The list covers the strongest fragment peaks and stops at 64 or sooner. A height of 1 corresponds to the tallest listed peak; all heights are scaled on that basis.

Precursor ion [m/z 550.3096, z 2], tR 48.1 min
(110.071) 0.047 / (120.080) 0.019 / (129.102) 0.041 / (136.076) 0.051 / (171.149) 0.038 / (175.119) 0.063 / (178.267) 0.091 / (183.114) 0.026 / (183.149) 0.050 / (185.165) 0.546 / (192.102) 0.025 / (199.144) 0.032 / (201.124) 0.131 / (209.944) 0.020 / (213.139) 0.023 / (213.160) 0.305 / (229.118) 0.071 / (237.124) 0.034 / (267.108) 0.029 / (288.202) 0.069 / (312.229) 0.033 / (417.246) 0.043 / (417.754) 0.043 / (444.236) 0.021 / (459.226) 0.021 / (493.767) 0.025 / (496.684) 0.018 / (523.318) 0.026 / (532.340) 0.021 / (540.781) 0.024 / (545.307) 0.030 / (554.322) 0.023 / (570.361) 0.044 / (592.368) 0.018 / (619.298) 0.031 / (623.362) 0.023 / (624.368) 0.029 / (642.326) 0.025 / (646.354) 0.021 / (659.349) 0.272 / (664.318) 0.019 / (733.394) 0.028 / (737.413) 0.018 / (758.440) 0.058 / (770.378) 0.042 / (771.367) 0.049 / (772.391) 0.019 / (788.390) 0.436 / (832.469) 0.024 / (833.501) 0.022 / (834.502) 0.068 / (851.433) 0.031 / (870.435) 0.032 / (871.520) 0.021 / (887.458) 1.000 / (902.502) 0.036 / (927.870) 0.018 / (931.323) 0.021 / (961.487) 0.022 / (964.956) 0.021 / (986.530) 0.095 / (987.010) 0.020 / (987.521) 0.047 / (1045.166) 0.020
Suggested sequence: LVVENQELR
Probability correct: 0.99
Modifications: none | Explained intensity: 72% | Protein match: X-box-binding protein 1 (XBP1, P17861)
Annotation: 171.149 internal VV-CO | 175.119 y1 | 185.165 a2 | 199.144 internal VV | 201.124 internal VE-CO | 213.160 b2 | 229.118 internal VE | 288.202 y2 | 312.229 b3 | 417.246 y3 | 444.236 y7^2 | 493.767 y8^2 | 545.307 y4 | 642.326 y5-NH3 | 659.349 y5 | 770.378 y6-H2O | 771.367 y6-NH3 | 788.390 y6 | 870.435 y7-NH3 | 887.458 y7 | 986.530 y8

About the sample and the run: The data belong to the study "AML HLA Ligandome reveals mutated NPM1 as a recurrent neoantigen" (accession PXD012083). The sample material stems from Homo sapiens. Digestion protocol: none (no protease). Fragment ions were generated by HCD.